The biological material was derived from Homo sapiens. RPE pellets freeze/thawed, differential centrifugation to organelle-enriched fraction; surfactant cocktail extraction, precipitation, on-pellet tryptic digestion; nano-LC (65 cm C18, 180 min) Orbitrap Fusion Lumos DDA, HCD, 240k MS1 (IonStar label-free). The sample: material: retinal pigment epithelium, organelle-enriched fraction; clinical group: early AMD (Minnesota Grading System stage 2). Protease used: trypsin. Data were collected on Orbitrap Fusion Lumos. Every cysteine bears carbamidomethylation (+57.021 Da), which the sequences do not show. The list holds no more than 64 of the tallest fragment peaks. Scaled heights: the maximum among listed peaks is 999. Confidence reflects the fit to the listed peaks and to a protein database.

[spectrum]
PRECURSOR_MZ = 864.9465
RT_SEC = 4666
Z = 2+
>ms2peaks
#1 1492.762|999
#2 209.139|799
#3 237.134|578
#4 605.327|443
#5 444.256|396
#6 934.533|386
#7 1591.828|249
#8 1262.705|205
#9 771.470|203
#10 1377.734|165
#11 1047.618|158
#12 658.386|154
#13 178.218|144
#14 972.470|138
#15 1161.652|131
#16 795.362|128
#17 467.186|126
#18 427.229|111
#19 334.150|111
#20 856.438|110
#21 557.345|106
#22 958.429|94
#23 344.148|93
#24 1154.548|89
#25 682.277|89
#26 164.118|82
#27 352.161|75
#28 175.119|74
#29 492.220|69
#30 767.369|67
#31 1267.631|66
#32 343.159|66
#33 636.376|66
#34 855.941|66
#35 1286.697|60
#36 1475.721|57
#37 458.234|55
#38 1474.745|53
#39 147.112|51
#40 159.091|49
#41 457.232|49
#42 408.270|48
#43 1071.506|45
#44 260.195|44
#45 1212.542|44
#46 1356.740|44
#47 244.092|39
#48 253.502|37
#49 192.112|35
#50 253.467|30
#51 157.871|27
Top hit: HVDDTNLYLTIPTAR
Estimated confidence: 99%
Next best: none close
Formula: C76H121N21O25; Calculated monoisotopic mass: 1727.8842 Da; Share of listed intensity explained: 76%; Backbone bonds with an ion: 11 of 14; Protein match: Retinol-binding protein 3 (RBP3, P10745); Neutral mass: 1727.878 Da; Order not fixed by the main ion series: T10-I11, P12-A14
Labelled peaks: 175.12 (y1) | 209.14 (a2) | 237.13 (b2) | 334.15 (b3-18) | 352.16 (b3) | 427.23 (y4-17) | 444.26 (y4) | 467.19 (b4) | 658.39 (y6) | 682.28 (b6) | 767.37 (a7) | 771.47 (y7) | 795.36 (b7) | 855.94 (precursor-18^2+) | 856.44 (precursor-17^2+) | 934.53 (y8) | 958.43 (b8) | 1047.62 (y9) | 1071.51 (b9) | 1154.55 (b10-18) | 1161.65 (y10) | 1262.71 (y11) | 1267.63 (b11-18) | 1377.73 (y12) | 1474.75 (y13-18) | 1475.72 (y13-17) | 1492.76 (y13) | 1591.83 (y14)